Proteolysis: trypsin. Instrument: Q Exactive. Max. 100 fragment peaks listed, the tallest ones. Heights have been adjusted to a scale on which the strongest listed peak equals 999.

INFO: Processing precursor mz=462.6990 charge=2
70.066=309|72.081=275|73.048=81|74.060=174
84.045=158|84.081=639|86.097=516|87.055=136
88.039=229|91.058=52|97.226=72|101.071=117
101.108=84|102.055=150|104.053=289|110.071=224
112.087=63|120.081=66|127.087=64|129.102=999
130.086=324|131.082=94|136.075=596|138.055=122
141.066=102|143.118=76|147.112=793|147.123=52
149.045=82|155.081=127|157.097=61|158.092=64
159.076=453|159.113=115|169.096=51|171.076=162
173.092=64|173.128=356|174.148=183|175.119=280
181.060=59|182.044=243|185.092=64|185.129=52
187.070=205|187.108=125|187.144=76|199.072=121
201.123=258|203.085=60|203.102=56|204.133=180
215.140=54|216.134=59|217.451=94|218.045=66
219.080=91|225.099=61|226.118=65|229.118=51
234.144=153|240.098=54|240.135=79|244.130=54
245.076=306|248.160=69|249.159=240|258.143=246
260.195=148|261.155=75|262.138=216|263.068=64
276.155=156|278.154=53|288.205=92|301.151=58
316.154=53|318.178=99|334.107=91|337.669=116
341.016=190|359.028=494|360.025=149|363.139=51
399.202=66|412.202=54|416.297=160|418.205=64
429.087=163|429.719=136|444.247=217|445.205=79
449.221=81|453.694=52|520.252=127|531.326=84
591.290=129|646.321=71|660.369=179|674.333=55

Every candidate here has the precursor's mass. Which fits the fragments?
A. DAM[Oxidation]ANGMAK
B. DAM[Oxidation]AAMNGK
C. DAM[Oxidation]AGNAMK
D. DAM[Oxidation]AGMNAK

The answer is DAM[Oxidation]AAMNGK, option B. Count of matched b and y ions: 5 for A, 8 for B, 6 for C and 5 for D.

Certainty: very strong
Annotated peaks: 147.112 [y1], 204.133 [y2], 318.178 [y3], 449.221 [y4], 520.252 [y5], 591.290 [y6], 187.070 [b2], 334.107 [b3], 129.102 [y1-H2O], 130.086 [y1-NH3], 187.108 [y2-NH3], 301.151 [y3-NH3], 88.039 [a1], 159.076 [a2], 453.694 [precursor-H2O²⁺], 84.081 [immonium K-NH3], 87.055 [immonium N], 101.108 [immonium K], 104.053 [immonium M]